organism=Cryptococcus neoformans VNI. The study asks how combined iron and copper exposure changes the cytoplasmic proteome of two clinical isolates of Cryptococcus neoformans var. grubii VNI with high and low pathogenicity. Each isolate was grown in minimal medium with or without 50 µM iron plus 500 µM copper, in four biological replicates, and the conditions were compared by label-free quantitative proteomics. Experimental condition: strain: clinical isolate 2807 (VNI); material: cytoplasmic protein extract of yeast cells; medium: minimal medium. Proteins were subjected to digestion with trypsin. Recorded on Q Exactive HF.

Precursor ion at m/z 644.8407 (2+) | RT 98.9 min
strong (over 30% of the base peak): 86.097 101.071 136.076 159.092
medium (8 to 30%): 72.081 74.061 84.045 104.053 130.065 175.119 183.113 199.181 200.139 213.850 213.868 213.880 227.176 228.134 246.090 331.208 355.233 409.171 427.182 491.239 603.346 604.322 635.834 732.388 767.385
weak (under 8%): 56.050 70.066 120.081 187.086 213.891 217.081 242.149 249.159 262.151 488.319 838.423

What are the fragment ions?
mz,ion
86.10,Imm-L/I
101.07,a1
200.14,a2
175.12,y1
635.83,parent-H2O 2+
84.05,Imm-E-H2O
732.39,y6
74.06,Imm-T
427.18,b4-NH3
228.13,b2
72.08,Imm-V
603.35,y5
262.15,y2
488.32,y4

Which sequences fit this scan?
QVDTLEDLLSR
Est. probability: 99%
Further peaks fit a co-eluting peptide: MNVDTDTQWAYLC[Carbamidomethyl]GVR (3+), giving b2 246.09, y3 331.21, y4 491.24, y5 604.32, y6 767.39, y7 838.42